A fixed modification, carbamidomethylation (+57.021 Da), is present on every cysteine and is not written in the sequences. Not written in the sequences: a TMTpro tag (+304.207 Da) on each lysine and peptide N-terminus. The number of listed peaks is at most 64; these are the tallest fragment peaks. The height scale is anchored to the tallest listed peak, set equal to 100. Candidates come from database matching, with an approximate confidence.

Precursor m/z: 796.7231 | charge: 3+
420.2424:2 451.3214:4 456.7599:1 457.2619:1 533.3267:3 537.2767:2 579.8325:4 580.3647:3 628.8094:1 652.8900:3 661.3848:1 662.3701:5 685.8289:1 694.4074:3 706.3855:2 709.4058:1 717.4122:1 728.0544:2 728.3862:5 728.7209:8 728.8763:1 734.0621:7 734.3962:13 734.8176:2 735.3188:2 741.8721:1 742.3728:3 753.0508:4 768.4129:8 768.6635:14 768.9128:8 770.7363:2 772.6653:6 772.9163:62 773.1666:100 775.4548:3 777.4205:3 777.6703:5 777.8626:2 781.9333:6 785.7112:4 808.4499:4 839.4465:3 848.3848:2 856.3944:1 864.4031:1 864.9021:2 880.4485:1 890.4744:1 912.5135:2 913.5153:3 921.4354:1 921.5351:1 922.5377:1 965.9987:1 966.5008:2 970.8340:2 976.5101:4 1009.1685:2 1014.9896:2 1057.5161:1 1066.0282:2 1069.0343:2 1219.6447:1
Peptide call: LDEIHCS(ph)NNINNEK
Chance of being right: 90%
Runners-up: none
Bonds covered: 9 of 13 | Protein: Oocyst rupture protein 1, putative (PF3D7_1146600, Q8IHQ2) | Residues: 43-56 | Protein's organism: Plasmodium falciparum | Precursor neutral mass: 2387.147 Da | Stretches of unproven order: L1-D2, C6-N9
Interpreted peaks: y1 451.3214, b5²⁺ 456.7599, b5²⁺ iso1 457.2619, b2 533.3267, y2 580.3647, b3 662.3701, y3 694.4074, b10-H3PO4²⁺ 741.8721, b4 775.4548, y4 808.4499, b5 912.5135, y5 921.5351, y5 iso1 922.5377

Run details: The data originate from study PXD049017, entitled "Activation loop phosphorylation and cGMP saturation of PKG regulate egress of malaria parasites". The sample analysed here came from Plasmodium falciparum 3D7. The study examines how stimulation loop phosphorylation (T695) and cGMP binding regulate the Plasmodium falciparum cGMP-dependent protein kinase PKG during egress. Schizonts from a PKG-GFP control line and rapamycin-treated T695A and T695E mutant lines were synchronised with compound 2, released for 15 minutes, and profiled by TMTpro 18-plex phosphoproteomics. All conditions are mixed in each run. Saponin-lysed schizonts, urea extraction, LysC/trypsin digestion, TMTpro 18-plex labelling, SMOAC (TiO2 and Fe-NTA) phosphopeptide enrichment, high-pH reversed-phase fractionation; nanoLC on 50 cm EASY-Spray column, Orbitrap DDA with HCD MS2 and SPS MS3. Sample details: strain: 3D7; material: schizonts; treatment: compound 2 for 2 h then washout for 15 min; extract: phosphopeptides (SMOAC TiO2 and Fe-NTA), high pH reversed-phase fraction; tmt mix: PKG-GFP control, pkg T695A and pkg T695E lines (rapamycin treated), 3 biological x 2 technical replicates; fraction: 4. The digest was prepared with trypsin. MS/MS on Orbitrap Eclipse, fragmentation by CID.